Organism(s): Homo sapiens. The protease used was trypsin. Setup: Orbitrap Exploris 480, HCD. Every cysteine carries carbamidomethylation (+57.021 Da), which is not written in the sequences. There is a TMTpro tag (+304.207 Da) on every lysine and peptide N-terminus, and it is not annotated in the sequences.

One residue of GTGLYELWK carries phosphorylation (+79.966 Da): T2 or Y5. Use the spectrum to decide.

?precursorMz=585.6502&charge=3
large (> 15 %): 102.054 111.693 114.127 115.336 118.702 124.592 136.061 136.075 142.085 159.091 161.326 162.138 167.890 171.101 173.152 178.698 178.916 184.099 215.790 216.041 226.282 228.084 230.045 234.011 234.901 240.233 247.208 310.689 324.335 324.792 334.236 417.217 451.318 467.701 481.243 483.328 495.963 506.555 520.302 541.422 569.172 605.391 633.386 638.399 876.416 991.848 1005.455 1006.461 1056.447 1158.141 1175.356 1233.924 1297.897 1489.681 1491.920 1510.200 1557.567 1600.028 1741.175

The modification sits at Y5, so the peptide is GTGLY[Phospho]ELWK. Looking at b3 at 520.302 and b4 at 633.386, the match is with Y5, not with T2.

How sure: very high
Interpreted peaks: 102.054 [imm. E], 136.075 [imm. Y], 159.091 [imm. W], 216.041 [imm. Y(ph)], 310.689 [y2-NH3²⁺], 334.236 [a1], 451.318 [y1], 520.302 [b3], 605.391 [a4], 633.386 [b4], 876.416 [b5], 1005.455 [b6]